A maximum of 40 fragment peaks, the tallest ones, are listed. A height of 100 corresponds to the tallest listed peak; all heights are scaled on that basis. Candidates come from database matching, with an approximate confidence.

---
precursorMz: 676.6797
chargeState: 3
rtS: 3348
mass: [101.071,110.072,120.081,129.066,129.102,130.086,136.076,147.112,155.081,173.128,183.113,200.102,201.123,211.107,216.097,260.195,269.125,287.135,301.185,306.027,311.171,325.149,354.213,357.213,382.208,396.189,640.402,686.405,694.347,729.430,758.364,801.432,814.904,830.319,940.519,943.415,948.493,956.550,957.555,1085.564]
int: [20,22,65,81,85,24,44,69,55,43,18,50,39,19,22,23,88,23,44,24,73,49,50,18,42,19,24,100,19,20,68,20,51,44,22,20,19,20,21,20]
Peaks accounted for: y1 = 147.112, y2 = 260.195, y6 = 686.405, y7 = 801.432, y8 = 948.493, y9 = 1085.564, y13 2+ = 758.364, y14 2+ = 814.904, b2 = 129.066, b3 = 200.102, b4 = 287.135, y1-H2O = 129.102, y1-NH3 = 130.086, y3-H2O = 357.213, b4-H2O = 269.125, b5-H2O = 382.208, a2 = 101.071, int SI-CO = 173.128, int SI-H2O = 183.113, int SI = 201.123, int GAS = 216.097, imm. H = 110.072, imm. F = 120.081
Assignment: AGASIIGVNC(cam)HFDPTIS(fo)LK
Estimated probability: 0.75
Alternative assignments: AGASIIGVNC(cam)HFDPT(fo)ISLK (0.10)
Localization is not certain.
Precursor neutral mass: 2027.017 Da

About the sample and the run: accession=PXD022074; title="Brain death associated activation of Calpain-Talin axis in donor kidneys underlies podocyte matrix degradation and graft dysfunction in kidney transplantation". Species of origin: Homo sapiens. Sample details: run type: fraction series; material: kidney cortex biopsy, pooled; fraction: gel slice 14. The protease used was trypsin. The mass spectrometer was Q Exactive HF.